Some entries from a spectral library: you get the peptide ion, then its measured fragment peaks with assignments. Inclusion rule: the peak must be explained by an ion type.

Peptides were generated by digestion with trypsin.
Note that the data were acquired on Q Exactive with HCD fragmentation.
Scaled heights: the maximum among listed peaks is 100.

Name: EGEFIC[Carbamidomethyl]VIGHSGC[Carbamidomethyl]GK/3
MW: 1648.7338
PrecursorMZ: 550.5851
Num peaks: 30
120.081 100 immonium F
129.102 29 y1-H2O
130.086 11 y1-NH3
133.043 9 immonium C(cam)
143.118 16 int IG-CO
147.113 13 y1
169.061 15 b2-H2O
171.113 12 int IG
187.071 10 b2
232.111 34 int C[Carbamidomethyl]V-CO
233.165 23 int FI-CO
260.106 22 int C[Carbamidomethyl]V
261.161 14 int FI
274.123 11 int IC[Carbamidomethyl]
298.104 19 b3-H2O
351.652 8 y7^2
373.190 9 int IC[Carbamidomethyl]V
408.197 13 y8^2
421.187 12 y4
445.172 15 b4-H2O
457.729 11 y9^2
508.217 18 y5
529.233 11 y10-NH3^2
537.745 66 y10^2
594.288 22 y11^2
645.272 10 y6
702.298 46 y7
815.381 42 y8
914.454 16 y9
1074.479 11 y10
Certainty: 99%